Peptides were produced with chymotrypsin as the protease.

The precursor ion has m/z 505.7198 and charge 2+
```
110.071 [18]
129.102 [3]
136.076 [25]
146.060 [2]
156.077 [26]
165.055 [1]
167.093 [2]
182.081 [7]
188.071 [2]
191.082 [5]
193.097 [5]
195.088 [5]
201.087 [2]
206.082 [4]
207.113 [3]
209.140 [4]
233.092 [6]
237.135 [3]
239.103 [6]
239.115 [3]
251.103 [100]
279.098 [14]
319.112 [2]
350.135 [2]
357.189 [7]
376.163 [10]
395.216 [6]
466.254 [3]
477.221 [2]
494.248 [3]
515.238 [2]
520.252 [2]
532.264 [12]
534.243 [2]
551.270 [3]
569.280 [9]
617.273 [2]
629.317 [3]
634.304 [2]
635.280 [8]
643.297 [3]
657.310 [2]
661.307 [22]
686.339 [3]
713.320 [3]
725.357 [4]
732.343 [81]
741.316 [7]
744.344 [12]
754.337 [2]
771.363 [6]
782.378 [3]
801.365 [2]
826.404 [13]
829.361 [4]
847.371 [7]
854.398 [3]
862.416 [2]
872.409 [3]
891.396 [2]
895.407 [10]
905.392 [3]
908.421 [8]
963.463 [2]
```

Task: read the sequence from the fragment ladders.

The precursor ion (m/z 505.7198, charge 2+) has a neutral mass of 1009.425 Da.

Reading the y ions from the C-terminus, with water plus a proton (19.018) as the start:
y1 182.081: +163.063 = Y
y2 239.103: +57.022 = G
y3 376.163: +137.060 = H
y4 532.264: +156.101 = R
y5 661.307: +129.043 = E
y6 732.343: +71.036 = A
y7 895.407: +163.064 = Y
How far from the last y ion to MH+? 115.03 = D

Start at 1.007 (a proton) and follow the b series from the N-terminus:
b2 279.098: +278.091 = possibly D + Y, or F + M, or M + M(+15.99) (order not shown)
b3 350.135: +71.037 = A
b5 635.280: +285.145 = possibly E + R, or V + W (order not shown)
b7 829.361: +194.081 = possibly G + H (order not shown)
End of the b ladder to MH+ - H2O: 163.06 = Y

Answer: the peptide is DYAERHGY, with calculated mass 1009.425 Da.

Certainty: 99%
Fragment annotation: 110.07 (Imm-H); 136.08 (Imm-Y); 167.09 (int HG-CO); 182.08 (y1); 195.09 (int HG); 201.09 (int AE); 239.10 (y2); 251.10 (a2); 279.10 (b2); 350.14 (b3); 357.19 (int AER); 376.16 (y3); 494.25 (int AERH); 515.24 (y4-NH3); 520.25 (int YAER); 532.26 (y4); 617.27 (b5-H2O); 635.28 (b5); 643.30 (y5-H2O); 661.31 (y5); 732.34 (y6); 801.37 (a7); 829.36 (b7); 895.41 (y7)